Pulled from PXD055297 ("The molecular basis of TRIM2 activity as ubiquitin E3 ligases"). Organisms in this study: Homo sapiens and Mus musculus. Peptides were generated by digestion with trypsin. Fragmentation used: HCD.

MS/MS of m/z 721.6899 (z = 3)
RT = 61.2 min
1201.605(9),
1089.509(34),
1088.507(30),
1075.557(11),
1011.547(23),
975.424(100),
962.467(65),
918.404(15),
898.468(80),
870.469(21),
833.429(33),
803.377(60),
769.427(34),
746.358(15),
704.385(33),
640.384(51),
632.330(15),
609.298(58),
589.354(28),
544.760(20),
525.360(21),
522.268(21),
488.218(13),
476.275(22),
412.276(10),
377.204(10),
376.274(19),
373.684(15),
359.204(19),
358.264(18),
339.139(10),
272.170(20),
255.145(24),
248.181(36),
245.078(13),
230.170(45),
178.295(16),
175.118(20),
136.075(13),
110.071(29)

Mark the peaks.
- y9, 975.42
- b6-CH4SO, 898.47
- b6, 962.47
- y7, 803.38
- y5, 609.30
- b4-CH4SO, 640.38
- intact tag, 230.17
- y10 13C, 1089.51
- b5-CH4SO, 769.43
- b4, 704.39
- b5, 833.43
- y10, 1088.51
- imm. H, 110.07
- b3, 589.35
- y2-NH3, 255.15
- b2, 476.28
- y4, 522.27
- b3-CH4SO, 525.36
- y1, 175.12
- y2, 272.17
- y10++, 544.76
- y3, 359.20
- y8, 918.40
- y6, 746.36
- y6++, 373.68
- y9++, 488.22
- imm. Y, 136.08
- int(DE), 245.08
- b7, 1075.56
- b1, 377.20
- b2-CH4SO, 412.28
- y11, 1201.61

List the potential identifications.
(tmt)-M(ox)VIDEELLGDGHSYSPR
Certainty: firm

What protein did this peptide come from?
Proteasome subunit beta type-4 (PSMB4, P28070, Homo sapiens), residues 115 to 131; number of other genes with the same peptide: 1.

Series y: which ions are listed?
y1, y2, y3, y4, y5, y6, y7, y8, y9, y10 and y11.

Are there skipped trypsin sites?
No.